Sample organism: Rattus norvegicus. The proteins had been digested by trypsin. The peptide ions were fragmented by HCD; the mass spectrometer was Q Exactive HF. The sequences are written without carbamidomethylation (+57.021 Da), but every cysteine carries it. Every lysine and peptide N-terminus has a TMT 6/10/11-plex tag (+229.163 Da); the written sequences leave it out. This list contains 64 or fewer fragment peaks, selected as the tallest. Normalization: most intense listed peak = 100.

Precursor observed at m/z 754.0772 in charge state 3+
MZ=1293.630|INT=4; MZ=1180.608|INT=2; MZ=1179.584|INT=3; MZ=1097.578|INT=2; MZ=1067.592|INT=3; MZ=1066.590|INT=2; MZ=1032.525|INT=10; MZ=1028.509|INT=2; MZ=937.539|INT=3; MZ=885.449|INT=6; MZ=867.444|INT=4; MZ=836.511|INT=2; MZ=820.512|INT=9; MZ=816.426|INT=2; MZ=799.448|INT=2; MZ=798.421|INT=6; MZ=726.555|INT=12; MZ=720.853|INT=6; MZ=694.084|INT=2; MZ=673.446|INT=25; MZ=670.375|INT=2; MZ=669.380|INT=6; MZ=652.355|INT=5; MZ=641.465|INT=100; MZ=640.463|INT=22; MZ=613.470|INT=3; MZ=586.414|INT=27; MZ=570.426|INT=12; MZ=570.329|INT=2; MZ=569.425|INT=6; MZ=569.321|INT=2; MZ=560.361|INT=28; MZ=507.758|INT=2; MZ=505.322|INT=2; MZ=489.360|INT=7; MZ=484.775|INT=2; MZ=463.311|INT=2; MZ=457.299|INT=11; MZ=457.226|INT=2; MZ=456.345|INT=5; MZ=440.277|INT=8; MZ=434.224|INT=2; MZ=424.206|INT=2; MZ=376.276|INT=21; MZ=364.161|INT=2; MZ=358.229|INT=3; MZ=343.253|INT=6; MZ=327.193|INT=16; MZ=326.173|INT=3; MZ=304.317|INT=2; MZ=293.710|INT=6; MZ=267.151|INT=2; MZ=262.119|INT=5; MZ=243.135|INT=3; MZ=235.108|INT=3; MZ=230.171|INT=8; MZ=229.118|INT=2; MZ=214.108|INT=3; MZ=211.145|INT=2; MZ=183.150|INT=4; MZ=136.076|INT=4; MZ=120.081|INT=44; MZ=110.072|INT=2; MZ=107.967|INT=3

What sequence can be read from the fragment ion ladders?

The precursor at m/z 754.0772 with charge 3+ has a neutral mass of 2259.210 Da.

y ions read from the C-terminal end; the starting point is water plus a proton (19.018):
y1 376.276: +357.258 = K(+229.16)
y2 489.360: +113.084 = L/I
y3 586.414: +97.054 = P
y4 673.446: +87.032 = S
y5 820.512: +147.066 = F
The whole peptide (MH+) lies 1439.71 above the last y ion, matching a stretch of undetermined residues

Reading from the N-terminal end, the b series starts at a proton (1.007):
b1 358.229: +357.222 = Q with the terminal +229.16
b2 457.299: +99.070 = V
b4 669.380: +212.081 = a gap, perhaps D + P
b5 798.421: +129.041 = E
b6 885.449: +87.028 = S
b7 1032.525: +147.076 = F
b8 1179.584: +147.059 = F
b9 1293.630: +114.046 = N

The complement of y 820.512 lies 147.08 from b 1293.630: F

What the steps support is QV<212.081>ESFFNFFSPLK; they leave the rest open. Read L as L or I.

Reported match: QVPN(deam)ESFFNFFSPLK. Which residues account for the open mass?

212.081 = PN(deam) (calculated 212.080)
Peptide mass: 2259.198 Da (calculated).

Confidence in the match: firm, 98%
Peaks accounted for:
* 120.081 = imm. F
* 586.414 = y3
* 673.446 = y4
* 376.276 = y1
* 457.299 = b2
* 1032.525 = b7
* 820.512 = y5
* 230.171 = cleaved tag
* 440.277 = b2-NH3
* 489.360 = y2
* 669.380 = b4
* 885.449 = b6
* 798.421 = b5
* 293.710 = y3^2
* 262.119 = int(FN)
* 652.355 = b4-NH3
* 1293.630 = b9
* 867.444 = b6-H2O
* 183.150 = int(PL-CO)
* 358.229 = b1
* 1179.584 = b8
* 235.108 = int(SF)
* 211.145 = int(PL)